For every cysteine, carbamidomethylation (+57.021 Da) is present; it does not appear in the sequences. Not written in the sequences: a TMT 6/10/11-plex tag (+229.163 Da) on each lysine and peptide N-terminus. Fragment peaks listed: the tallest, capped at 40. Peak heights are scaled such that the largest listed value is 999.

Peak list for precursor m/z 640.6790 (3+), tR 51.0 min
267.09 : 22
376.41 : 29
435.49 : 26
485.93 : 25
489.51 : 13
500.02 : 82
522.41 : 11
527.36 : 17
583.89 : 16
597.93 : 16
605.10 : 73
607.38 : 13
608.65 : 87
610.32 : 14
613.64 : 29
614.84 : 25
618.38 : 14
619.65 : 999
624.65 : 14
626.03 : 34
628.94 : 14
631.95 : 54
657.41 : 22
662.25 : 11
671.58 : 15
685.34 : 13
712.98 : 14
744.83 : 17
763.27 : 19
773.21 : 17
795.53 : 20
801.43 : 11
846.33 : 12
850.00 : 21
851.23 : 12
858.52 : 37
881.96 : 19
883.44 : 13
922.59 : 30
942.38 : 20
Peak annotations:
922.59 y8
619.65 y11 2+
435.49 b6 2+
500.02 b7 2+
Candidate sequences:
#1 TPVRGEEPVFM(ox)VTGR (confidence 0.95)
Elemental formula: C81[13C]4H139N22[15N]O25S | Calculated monoisotopic mass: 1919.0138 Da | Precursor mass error: +0.7 ppm | Intensity explained: 58% | Bonds covered: 3 of 14 | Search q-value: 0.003 | Protein match: RNA-binding protein MEX3A (MEX3A, A1L020) | Measured neutral mass: 1919.015 Da

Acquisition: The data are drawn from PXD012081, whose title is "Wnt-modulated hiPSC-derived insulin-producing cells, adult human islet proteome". The sample was obtained from Homo sapiens. Sample details: run type: fraction series; material: hiPSC-derived pancreatic endocrine cells and adult pancreatic islets (mixed in TMT pool); extract: basic pH reversed-phase peptide fraction. Cleavage enzyme: trypsin. How were the spectra acquired? On Orbitrap Fusion, using CID. Low-resolution MS/MS; allow 0.5 m/z on fragment masses.